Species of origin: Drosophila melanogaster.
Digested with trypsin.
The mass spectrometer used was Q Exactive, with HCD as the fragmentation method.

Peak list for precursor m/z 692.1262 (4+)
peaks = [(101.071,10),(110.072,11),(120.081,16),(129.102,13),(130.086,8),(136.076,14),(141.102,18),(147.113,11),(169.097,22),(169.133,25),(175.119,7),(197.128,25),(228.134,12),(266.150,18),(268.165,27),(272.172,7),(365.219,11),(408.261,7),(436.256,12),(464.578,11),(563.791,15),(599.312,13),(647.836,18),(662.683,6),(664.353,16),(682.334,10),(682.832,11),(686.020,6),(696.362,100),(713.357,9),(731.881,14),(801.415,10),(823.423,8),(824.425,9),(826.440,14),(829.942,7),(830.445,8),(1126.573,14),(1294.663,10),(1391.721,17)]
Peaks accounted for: 175.12 is y1, 272.17 is y2, 664.35 is y6, 801.42 is y7, 1126.57 is y10, 563.79 is y10^2+, 1294.66 is y12, 647.84 is y12^2+, 1391.72 is y13, 696.36 is y13^2+, 464.58 is y13^3+, 731.88 is y14^2+, 829.94 is y16^2+, 228.13 is b2, 599.31 is b6, 713.36 is b7, 826.44 is b8, 141.10 is internal-PA-CO, 169.10 is internal-PA, 169.13 is internal-PV-CO, 197.13 is internal-PV, 266.15 is internal-PAP, 268.17 is internal-APV, 365.22 is internal-PAPV, 436.26 is internal-PAPVA, 101.07 is imm. Q, 110.07 is imm. H, 830.45 is y16^2+ M+1
Call: VQTAQANLIPAPVAPPAPVEHPASHPR
Est. probability: 99%
PTMs: none
Formula: C124H197N37O35
Monoisotopic mass: 2764.4773 Da
Precursor mass error: -0.6 ppm
Intensity explained: 80%
Bond coverage: 13 of 26
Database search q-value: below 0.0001
Source protein: Zinc finger protein swm (swm, Q9VIV2)
Species: Drosophila melanogaster
Order not shown by the fragments: V1-Q2, T3-A6, I9-A11, P12-V13, P16-A17, P18-E20, P22-H25